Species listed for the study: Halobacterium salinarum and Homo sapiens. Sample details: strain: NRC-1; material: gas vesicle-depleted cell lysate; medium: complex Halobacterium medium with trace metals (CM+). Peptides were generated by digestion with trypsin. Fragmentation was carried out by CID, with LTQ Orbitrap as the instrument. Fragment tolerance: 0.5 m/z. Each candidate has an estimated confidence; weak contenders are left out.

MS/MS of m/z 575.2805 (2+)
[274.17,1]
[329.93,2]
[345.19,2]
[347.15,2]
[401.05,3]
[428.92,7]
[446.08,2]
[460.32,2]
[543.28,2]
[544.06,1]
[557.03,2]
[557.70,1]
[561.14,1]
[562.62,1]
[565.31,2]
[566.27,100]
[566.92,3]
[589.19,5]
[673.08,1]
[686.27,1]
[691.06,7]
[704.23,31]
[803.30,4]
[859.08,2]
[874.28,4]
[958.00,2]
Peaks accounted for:
m/z 345.19: y3
m/z 460.32: y4
m/z 561.14: b5
m/z 566.27: prec-H2O(2+)
m/z 589.19: y5
m/z 704.23: y6
m/z 803.30: y7
m/z 874.28: y8
ID: QFAVDEDAVR
P(correct): 99%
Modifications: none
Molecular formula: C49H76N14O18
Precursor mass error: +0.2 ppm
Matched intensity: 79%
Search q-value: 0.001
From protein: Large ribosomal subunit protein eL31 (rpl31e, Q9HMN0)
Residues whose order the peaks leave open: Q1-F2, A8-R10